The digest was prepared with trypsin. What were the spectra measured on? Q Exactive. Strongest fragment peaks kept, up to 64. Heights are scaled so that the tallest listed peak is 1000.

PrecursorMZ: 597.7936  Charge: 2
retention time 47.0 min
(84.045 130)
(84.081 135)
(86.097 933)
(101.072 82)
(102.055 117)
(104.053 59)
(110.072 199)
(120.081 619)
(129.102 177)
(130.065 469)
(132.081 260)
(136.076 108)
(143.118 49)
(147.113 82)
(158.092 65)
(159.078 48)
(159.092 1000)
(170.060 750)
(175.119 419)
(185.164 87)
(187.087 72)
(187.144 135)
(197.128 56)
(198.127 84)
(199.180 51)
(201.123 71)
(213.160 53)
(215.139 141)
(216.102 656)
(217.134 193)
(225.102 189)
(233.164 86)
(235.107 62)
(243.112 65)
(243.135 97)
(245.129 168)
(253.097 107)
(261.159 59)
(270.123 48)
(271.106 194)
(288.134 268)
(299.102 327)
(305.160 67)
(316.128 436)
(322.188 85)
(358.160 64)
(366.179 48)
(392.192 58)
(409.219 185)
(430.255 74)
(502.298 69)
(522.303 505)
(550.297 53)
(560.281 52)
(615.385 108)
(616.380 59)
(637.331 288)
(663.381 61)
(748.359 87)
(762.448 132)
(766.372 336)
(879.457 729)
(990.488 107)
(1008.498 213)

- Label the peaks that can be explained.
  y1 +R 175.12, y2 +F 322.19, y3 +S 409.22, y4 +L 522.30, y5 +D 637.33, y6 +E 766.37, y7 +L 879.46, y8 +E 1008.50, b2 +WE 316.13, y1-17 158.09, y2-17 305.16, y3-17 392.19, y6-18 748.36, y8-18 990.49, a2 288.13, internal LS 201.12, internal EL-28 215.14, internal SF 235.11, internal EL 243.14, internal LED 358.16, Imm-E-18 84.05, Imm-L/I 86.10, Imm-E 102.06, Imm-F 120.08, Imm-W 159.09

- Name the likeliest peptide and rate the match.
  WELEDLSFR [confident]

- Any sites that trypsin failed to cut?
  No, none.

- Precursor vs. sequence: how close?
  Theory gives m/z 597.7931; the error is then +0.8 ppm.

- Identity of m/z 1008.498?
  For m/z 1008.498, the assignment is y8: the last 8 residues (ELEDLSFR), charge 1+.